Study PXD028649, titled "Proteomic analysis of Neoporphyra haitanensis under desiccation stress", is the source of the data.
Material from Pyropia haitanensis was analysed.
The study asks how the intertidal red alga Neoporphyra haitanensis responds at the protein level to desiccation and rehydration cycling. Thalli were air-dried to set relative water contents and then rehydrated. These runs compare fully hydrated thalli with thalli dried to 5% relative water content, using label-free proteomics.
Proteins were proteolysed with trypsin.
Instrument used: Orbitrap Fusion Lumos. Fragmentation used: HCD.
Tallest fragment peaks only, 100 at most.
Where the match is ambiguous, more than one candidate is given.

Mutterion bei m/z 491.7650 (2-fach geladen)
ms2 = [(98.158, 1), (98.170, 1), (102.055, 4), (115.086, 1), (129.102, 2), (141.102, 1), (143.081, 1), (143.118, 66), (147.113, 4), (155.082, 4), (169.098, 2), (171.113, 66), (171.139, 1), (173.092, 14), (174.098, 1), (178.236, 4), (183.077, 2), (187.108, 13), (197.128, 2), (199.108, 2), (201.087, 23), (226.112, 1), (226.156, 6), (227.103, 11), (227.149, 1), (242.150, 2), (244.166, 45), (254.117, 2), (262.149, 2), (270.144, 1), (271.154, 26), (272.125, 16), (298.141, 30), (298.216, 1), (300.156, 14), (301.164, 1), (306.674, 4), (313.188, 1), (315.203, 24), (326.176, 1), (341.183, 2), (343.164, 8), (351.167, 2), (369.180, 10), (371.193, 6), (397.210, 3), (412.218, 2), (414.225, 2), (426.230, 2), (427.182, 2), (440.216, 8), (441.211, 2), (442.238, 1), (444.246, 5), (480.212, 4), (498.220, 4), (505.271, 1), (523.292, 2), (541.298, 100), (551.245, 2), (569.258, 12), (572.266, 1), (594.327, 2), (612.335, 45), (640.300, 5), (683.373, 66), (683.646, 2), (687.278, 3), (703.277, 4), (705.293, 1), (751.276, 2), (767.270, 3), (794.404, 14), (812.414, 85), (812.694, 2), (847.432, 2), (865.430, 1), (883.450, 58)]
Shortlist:
1. LDAALGASPPA (confidence 90%)
Molecular formula: C43H71N11O15
Intensity explained: 29%
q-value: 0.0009
Protein: Uncharacterized protein (I4F81_011636, A0ACC3CGD7)
Position in protein: 74-84
Order not fixed by the main ion series: L1-A3, L5-G6, S8-P9, P10-A11
Marked peaks: 187.108 (y2+), 683.373 (y8+), 300.156 (b3+), 371.193 (b4+), 541.298 (b6+), 612.335 (b7+), 169.098 (y2-H2O+), 523.292 (b6-H2O+), 594.327 (b7-H2O+), 242.150 (internal ALG), 313.188 (internal AALG)